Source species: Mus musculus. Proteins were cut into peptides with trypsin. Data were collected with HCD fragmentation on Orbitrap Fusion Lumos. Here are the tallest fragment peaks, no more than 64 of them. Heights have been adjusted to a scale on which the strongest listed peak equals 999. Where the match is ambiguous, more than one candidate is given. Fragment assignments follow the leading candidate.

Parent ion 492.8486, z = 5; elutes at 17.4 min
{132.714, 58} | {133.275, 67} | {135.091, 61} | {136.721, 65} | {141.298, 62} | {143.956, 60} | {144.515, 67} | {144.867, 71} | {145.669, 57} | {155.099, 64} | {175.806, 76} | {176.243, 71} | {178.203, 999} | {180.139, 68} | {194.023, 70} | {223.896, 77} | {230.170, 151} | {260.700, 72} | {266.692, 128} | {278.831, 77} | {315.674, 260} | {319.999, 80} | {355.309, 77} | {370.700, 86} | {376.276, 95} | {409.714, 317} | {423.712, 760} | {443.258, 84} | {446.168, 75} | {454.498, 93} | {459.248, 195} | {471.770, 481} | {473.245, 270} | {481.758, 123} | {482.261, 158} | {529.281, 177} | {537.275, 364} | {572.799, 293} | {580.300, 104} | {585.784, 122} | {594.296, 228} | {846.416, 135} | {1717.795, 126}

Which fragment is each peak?
376.276	y1
266.692	y2++
443.258	y5++
471.770	y6++
529.281	y7++
572.799	y8++
315.674	b3++
846.416	b5
423.712	b5++
473.245	b6++
537.275	b7++
594.296	b8++
585.784	b8-NH3++
230.170	tag ion

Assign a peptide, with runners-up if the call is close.
* (tmt)-REDSEVQNESDGHTDRK(tmt) [99%]

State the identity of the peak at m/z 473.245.
m/z 473.245 is identified as b6++, representing the first 6 residues (REDSEV), charge 2+.

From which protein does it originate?
Protein IWS1 homolog (Iws1, Q8C1D8), residues 286 to 302.

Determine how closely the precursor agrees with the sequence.
We calculate m/z 492.8481, so the error is +1.0 ppm.

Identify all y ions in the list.
y1, y2, y5, y6, y7 and y8.